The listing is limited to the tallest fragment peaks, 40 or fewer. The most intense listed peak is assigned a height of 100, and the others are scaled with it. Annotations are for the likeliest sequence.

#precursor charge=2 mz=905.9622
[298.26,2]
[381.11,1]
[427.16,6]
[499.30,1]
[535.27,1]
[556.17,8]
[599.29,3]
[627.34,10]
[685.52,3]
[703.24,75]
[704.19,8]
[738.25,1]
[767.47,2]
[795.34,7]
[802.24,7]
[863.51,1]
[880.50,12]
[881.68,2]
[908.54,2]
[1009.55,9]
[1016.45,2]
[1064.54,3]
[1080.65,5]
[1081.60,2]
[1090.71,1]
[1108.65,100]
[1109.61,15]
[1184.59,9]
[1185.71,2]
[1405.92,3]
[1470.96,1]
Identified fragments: 535.27 = y4, 703.24 = y6, 802.24 = y7, 1016.45 = y9, 1184.59 = y11, 499.30 = b5, 627.34 = b6, 795.34 = b8, 908.54 = b9, 1009.55 = b10, 1108.65 = b11, 1405.92 = b14, 1090.71 = b11-18, 599.29 = a6, 880.50 = a9, 1080.65 = a11, 704.19 = y6+i, 1109.61 = b11+i, 1185.71 = y11+i
Candidate: RAITGQPAITVPAEEEE (high)
Mods: none | Monoisotopic mass: 1809.9109 Da | Matched intensity: 90% | Bond coverage: 8 of 16 | Organism: Schizosaccharomyces pombe | Neutral mass: 1809.910 Da

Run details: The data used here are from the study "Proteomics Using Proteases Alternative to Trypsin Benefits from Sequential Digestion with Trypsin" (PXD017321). Taxonomy: Schizosaccharomyces pombe OY26. Recorded for this sample: strain: oy26; material: whole cell lysate; extract: in-gel digest with GluC. The digestion used Glu-C. MS2 spectra: CID, acquired on LTQ Orbitrap Elite. Low-resolution MS/MS; allow 0.5 m/z on fragment masses.